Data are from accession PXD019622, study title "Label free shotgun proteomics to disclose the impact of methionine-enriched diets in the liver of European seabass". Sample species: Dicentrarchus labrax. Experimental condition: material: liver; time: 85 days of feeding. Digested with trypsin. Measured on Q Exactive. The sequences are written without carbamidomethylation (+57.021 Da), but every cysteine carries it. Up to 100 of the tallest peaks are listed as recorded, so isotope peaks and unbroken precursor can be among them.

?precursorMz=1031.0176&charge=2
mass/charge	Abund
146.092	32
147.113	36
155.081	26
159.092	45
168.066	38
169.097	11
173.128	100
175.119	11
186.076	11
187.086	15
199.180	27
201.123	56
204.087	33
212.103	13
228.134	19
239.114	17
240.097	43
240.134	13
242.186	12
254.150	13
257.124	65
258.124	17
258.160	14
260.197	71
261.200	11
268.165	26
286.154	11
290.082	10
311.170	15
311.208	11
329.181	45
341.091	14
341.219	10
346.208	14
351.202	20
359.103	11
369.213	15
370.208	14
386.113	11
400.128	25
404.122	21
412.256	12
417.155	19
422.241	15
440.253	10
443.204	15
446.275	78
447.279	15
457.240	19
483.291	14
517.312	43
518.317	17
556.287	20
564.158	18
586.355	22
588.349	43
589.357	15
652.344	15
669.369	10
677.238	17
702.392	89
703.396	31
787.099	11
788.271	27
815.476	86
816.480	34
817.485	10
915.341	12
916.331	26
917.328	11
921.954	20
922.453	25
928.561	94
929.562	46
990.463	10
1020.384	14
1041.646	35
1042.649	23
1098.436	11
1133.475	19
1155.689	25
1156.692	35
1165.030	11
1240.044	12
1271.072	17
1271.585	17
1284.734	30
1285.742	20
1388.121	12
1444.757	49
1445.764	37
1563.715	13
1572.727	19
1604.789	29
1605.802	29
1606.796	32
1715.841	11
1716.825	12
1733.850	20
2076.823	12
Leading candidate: TVQQCCENILLNAAWLK (confidence 99%)
Modifications: only the fixed ones
Error: +1.1 ppm
Protein match: Aminopeptidase (npepps, A0A8C4HM82)
Position in protein: 890-906
Species: Dicentrarchus labrax
Interpreted peaks:
173.128,a2
928.561,y8
702.392,y6
815.476,y7
446.275,y3
260.197,y2
257.124,QQ internal
201.123,b2
1444.757,y12
929.562,y8 M+1
159.092,imm. W
329.181,b3
588.349,y5
517.312,y4
1445.764,y12 M+1
147.113,y1
1041.646,y9
816.480,y7 M+1
1606.796,y13 M+2
703.396,y6 M+1
1284.734,y11
1605.802,y13 M+1
1604.789,y13
922.453,y15-NH3^2+
1155.689,y10
1042.649,y9 M+1
404.122,CEN internal
1285.742,y11 M+1
921.954,y15-H2O^2+
417.155,QQC internal
1133.475,b9
457.240,b4
228.134,VQ internal
564.158,CCEN internal
258.124,AW internal
518.317,y4 M+1
447.279,y3 M+1
589.357,y5 M+1
311.170,b3-H2O
443.204,NAAW internal
370.208,LNAA internal
1020.384,b8
242.186,y2-H2O
412.256,LLNA internal
261.200,y2 M+1
386.113,CEN-H2O internal
817.485,y7 M+2
290.082,CE internal
341.219,NIL internal